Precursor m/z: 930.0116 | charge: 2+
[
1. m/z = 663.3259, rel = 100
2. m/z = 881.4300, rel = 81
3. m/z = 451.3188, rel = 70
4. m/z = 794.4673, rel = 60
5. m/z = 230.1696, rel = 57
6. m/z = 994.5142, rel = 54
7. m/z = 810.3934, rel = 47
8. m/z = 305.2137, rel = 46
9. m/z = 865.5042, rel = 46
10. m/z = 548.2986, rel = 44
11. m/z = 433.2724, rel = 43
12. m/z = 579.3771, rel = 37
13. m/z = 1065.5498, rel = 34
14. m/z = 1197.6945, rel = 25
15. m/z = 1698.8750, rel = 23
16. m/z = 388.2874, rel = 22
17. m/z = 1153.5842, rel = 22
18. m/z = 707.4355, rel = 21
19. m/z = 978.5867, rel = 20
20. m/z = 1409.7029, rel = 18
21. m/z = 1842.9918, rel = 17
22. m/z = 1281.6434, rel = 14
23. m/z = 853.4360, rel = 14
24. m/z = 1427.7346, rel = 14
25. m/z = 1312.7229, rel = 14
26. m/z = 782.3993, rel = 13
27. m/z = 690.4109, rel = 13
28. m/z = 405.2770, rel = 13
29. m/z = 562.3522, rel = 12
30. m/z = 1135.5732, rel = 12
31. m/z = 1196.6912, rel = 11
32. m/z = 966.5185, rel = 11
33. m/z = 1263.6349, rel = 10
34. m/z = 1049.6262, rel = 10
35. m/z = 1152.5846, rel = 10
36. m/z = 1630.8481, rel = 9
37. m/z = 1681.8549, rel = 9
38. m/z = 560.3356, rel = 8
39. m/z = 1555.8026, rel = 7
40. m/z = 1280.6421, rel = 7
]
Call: (+304.21)-QDDFALASQQK(+304.21) - 99%
Explained intensity: 74%
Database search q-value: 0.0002
Source protein: 3-ketoacyl-CoA thiolase A, peroxisomal (Acaa1a, Q921H8)
Location: 199-209
Observed mass: 1858.009 Da
Order taken from the database: none
Fragment matches:
[
1. m/z = 663.3259, rel = 100, ion = b3
2. m/z = 881.4300, rel = 81, ion = b5
3. m/z = 451.3188, rel = 70, ion = y1
4. m/z = 794.4673, rel = 60, ion = y4
5. m/z = 230.1696, rel = 57, ion = ?
6. m/z = 994.5142, rel = 54, ion = b6
7. m/z = 810.3934, rel = 47, ion = b4
8. m/z = 305.2137, rel = 46, ion = whole tag
9. m/z = 865.5042, rel = 46, ion = y5
10. m/z = 548.2986, rel = 44, ion = b2
11. m/z = 433.2724, rel = 43, ion = b1
12. m/z = 579.3771, rel = 37, ion = y2
13. m/z = 1065.5498, rel = 34, ion = b7
14. m/z = 1197.6945, rel = 25, ion = ?
15. m/z = 1698.8750, rel = 23, ion = ?
16. m/z = 388.2874, rel = 22, ion = ?
17. m/z = 1153.5842, rel = 22, ion = ?
18. m/z = 707.4355, rel = 21, ion = y3
19. m/z = 978.5867, rel = 20, ion = y6
20. m/z = 1409.7029, rel = 18, ion = ?
21. m/z = 1842.9918, rel = 17, ion = ?
22. m/z = 1281.6434, rel = 14, ion = ?
23. m/z = 853.4360, rel = 14, ion = a5
24. m/z = 1427.7346, rel = 14, ion = ?
25. m/z = 1312.7229, rel = 14, ion = ?
26. m/z = 782.3993, rel = 13, ion = a4
27. m/z = 690.4109, rel = 13, ion = y3-NH3
28. m/z = 405.2770, rel = 13, ion = a1
29. m/z = 562.3522, rel = 12, ion = y2-NH3
30. m/z = 1135.5732, rel = 12, ion = ?
31. m/z = 1196.6912, rel = 11, ion = y8
32. m/z = 966.5185, rel = 11, ion = a6
33. m/z = 1263.6349, rel = 10, ion = ?
34. m/z = 1049.6262, rel = 10, ion = y7
35. m/z = 1152.5846, rel = 10, ion = b8
36. m/z = 1630.8481, rel = 9, ion = ?
37. m/z = 1681.8549, rel = 9, ion = ?
38. m/z = 560.3356, rel = 8, ion = ?
39. m/z = 1555.8026, rel = 7, ion = ?
40. m/z = 1280.6421, rel = 7, ion = b9
]

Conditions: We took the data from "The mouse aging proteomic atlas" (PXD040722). Sample: Mus musculus. Conditions of this sample: strain: C57BL/6J; genotype: wild type; mixed in run: ages 6, 15, 24 and 30 months. The proteins underwent trypsin digestion. Data acquired on Orbitrap Fusion Lumos.